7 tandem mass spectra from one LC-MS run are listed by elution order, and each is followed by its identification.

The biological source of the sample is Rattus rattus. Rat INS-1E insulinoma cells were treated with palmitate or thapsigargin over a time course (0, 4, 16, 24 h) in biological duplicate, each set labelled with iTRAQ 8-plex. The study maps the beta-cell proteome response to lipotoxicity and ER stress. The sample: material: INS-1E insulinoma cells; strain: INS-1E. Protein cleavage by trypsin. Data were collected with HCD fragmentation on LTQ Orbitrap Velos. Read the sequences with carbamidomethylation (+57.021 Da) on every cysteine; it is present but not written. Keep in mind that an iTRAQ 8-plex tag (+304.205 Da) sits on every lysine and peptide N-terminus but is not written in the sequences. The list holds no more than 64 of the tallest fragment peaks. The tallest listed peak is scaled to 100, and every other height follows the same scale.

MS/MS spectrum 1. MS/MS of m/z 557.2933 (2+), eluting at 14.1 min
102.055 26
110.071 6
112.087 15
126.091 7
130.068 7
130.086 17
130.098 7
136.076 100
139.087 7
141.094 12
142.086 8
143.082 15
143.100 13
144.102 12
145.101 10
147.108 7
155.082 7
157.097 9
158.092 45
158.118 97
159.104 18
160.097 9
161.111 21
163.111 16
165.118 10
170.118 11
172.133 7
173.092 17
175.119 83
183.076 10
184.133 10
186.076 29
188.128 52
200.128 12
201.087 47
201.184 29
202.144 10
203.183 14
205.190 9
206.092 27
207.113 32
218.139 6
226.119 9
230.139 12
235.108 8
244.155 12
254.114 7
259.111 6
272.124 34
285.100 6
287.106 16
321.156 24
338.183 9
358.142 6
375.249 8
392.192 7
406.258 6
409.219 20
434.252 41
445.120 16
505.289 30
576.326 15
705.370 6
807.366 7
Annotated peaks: 175.119 (y1) | 338.183 (y2) | 409.219 (y3) | 434.252 (b1) | 505.289 (b2) | 576.326 (b3) | 705.370 (b4) | 158.092 (y1-NH3) | 321.156 (y2-NH3) | 392.192 (y3-NH3) | 406.258 (a1) | 254.114 (AAE-H2O internal) | 272.124 (AAE internal) | 102.055 (Imm-E) | 112.087 (Imm-R-NH3) | 136.076 (Imm-Y)
Shortlist: {"EAAEAYR": "99%"}
Modifications: only the fixed ones
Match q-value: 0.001

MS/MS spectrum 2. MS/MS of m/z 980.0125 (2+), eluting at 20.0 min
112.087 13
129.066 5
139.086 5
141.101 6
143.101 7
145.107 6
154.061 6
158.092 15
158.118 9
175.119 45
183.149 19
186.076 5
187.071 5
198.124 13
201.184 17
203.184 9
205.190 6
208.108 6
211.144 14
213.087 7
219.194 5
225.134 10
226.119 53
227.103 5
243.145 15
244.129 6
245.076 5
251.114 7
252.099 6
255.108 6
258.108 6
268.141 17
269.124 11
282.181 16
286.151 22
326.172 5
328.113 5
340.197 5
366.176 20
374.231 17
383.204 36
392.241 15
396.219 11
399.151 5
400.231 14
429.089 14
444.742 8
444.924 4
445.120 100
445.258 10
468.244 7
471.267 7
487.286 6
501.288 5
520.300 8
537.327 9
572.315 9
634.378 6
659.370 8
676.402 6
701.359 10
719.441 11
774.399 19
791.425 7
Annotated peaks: 175.119 (y1) | 400.231 (y3) | 471.267 (y4) | 572.315 (y5) | 701.359 (y6) | 392.241 (b1) | 520.300 (b2) | 676.402 (b3) | 791.425 (b4) | 158.092 (y1-NH3) | 286.151 (y2-NH3) | 383.204 (y3-NH3) | 659.370 (b3-NH3) | 774.399 (b4-NH3) | 258.108 (AAD internal) | 282.181 (PLA internal) | 326.172 (DPL internal) | 468.244 (PLAAD internal) | 112.087 (Imm-R-NH3)
Shortlist: {"SQRDPLAADETAPQR": "99%"}
Modifications: only the fixed ones
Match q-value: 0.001

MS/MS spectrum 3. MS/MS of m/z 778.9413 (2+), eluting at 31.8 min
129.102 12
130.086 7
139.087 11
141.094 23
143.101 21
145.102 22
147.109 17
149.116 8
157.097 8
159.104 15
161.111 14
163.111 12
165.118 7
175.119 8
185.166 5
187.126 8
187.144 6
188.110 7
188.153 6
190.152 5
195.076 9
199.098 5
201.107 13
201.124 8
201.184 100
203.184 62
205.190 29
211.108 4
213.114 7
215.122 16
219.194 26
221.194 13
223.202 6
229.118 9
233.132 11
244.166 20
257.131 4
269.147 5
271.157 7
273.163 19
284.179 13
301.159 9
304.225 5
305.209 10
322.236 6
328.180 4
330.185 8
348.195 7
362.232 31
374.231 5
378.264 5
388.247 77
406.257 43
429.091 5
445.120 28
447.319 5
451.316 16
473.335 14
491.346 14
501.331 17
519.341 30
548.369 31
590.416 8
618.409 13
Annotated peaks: 451.316 (y1) | 548.369 (y2) | 406.257 (b1) | 519.341 (b2) | 618.409 (b3) | 501.331 (b2-H2O) | 378.264 (a1) | 491.346 (a2) | 590.416 (a3) | 305.209 (cleaved tag)
Shortlist: {"TLVEM(+15.99)DPK": "99%"}
Modifications: oxidation on M5
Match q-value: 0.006

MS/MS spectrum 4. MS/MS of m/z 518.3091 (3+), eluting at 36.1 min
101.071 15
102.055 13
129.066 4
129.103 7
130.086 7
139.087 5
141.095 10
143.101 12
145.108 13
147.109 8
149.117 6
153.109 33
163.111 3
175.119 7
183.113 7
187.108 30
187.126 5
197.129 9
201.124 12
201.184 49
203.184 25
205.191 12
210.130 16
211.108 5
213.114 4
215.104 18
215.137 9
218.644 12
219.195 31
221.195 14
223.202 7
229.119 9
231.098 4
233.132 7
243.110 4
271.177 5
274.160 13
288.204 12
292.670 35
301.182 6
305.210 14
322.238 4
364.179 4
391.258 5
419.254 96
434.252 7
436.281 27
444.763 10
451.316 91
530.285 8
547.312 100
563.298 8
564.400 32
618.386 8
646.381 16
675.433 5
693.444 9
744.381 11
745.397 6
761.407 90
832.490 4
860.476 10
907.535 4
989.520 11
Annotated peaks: 451.316 (y1) | 564.400 (y2) | 693.444 (y3) | 907.535 (y5) | 419.254 (b1) | 547.312 (b2) | 646.381 (b3) | 761.407 (b4) | 860.476 (b5) | 989.520 (b6) | 675.433 (y3-H2O) | 530.285 (b2-NH3) | 744.381 (b4-NH3) | 391.258 (a1) | 618.386 (a3) | 832.490 (a5) | 187.108 (VD-CO internal) | 201.124 (VE-CO internal) | 211.108 (VE-H2O internal) | 215.104 (VD internal) | 229.119 (VE internal) | 101.071 (Imm-Q) | 102.055 (Imm-E) | 305.210 (cleaved tag) | 745.397 (b4-NH3 isotope)
Shortlist: {"NQVDVEIK": "99%"}
Modifications: only the fixed ones
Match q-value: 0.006

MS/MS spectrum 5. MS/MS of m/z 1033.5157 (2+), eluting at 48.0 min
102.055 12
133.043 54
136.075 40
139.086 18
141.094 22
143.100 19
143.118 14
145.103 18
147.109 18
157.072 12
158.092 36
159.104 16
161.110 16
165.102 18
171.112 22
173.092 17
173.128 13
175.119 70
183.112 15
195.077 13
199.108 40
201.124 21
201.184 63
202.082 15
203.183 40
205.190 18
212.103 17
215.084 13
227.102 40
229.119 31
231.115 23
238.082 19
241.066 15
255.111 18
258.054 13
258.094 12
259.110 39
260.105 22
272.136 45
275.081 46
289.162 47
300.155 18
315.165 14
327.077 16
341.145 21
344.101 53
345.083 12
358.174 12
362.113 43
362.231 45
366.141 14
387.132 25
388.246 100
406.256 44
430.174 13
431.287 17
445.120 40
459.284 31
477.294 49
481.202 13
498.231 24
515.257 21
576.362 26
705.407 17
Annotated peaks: 175.119 (y1) | 289.162 (y2) | 515.257 (y4) | 406.256 (b1) | 477.294 (b2) | 576.362 (b3) | 705.407 (b4) | 158.092 (y1-NH3) | 272.136 (y2-NH3) | 498.231 (y4-NH3) | 459.284 (b2-H2O) | 300.155 (AVE internal) | 315.165 (NSI internal) | 341.145 (PEN internal) | 344.101 (CNS-H2O internal) | 362.113 (CNS internal) | 387.132 (CPE internal) | 102.055 (Imm-E) | 133.043 (Imm-C(cam))
Shortlist: {"TAVEVCNSILCPENR": "99%"}
Modifications: only the fixed ones
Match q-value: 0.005

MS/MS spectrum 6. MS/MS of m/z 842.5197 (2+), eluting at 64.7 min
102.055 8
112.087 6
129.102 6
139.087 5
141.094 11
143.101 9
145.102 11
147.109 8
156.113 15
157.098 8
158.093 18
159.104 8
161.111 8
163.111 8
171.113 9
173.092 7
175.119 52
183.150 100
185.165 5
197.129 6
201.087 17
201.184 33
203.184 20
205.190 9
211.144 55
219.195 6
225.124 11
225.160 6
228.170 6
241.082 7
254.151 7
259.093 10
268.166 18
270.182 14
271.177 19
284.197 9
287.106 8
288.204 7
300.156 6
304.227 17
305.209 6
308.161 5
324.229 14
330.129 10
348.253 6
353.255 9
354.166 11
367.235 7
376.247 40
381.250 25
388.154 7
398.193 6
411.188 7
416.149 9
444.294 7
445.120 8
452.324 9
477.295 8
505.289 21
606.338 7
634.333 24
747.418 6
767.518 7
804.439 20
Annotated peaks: 175.119 (y1) | 288.204 (y2) | 444.294 (y4) | 767.518 (y7) | 376.247 (b1) | 505.289 (b2) | 634.333 (b3) | 747.418 (b4) | 804.439 (b5) | 158.093 (y1-NH3) | 271.177 (y2-NH3) | 348.253 (a1) | 477.295 (a2) | 606.338 (a3) | 268.166 (GLP internal) | 270.182 (LGV internal) | 284.197 (LGL internal) | 300.156 (ELG internal) | 324.229 (LPI internal) | 381.250 (LGLP internal) | 102.055 (Imm-E) | 112.087 (Imm-R-NH3) | 305.209 (cleaved tag)
Shortlist: {"AEELGLPILGVLR": "99%"}
Modifications: only the fixed ones
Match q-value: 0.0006

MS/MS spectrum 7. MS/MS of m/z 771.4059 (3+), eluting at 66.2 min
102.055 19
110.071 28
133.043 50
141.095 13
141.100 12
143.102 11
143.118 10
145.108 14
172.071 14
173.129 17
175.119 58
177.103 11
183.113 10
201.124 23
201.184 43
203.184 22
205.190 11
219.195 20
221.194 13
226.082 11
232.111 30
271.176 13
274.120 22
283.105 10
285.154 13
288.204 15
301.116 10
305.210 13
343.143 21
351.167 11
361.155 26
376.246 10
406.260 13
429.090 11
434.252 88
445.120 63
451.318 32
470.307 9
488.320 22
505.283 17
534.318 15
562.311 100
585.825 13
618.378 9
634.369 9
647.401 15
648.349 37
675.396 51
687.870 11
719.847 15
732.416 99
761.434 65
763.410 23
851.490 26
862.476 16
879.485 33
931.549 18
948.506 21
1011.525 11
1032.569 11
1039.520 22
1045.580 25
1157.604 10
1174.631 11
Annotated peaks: 175.119 (y1) | 288.204 (y2) | 488.320 (y4) | 648.349 (y5) | 761.434 (y6) | 931.549 (y8) | 1045.580 (y9) | 1174.631 (y10) | 434.252 (b1) | 562.311 (b2) | 675.396 (b3) | 732.416 (b4) | 879.485 (b5) | 1039.520 (b6) | 271.176 (y2-NH3) | 470.307 (y4-H2O) | 1157.604 (y10-NH3) | 406.260 (a1) | 534.318 (a2) | 647.401 (a3) | 851.490 (a5) | 1011.525 (a6) | 172.071 (NG internal) | 173.129 (SL-CO internal) | 183.113 (SL-H2O internal) | 201.124 (SL internal) | 274.120 (IC internal) | 283.105 (ENG-H2O internal) | 285.154 (NGI internal) | 301.116 (ENG internal) | 343.143 (ICS-H2O internal) | 361.155 (ICS internal) | 102.055 (Imm-E) | 133.043 (Imm-C(cam)) | 305.210 (cleaved tag)
Shortlist: {"EQLGFCVENGIICSLLR": "99%"}
Modifications: only the fixed ones
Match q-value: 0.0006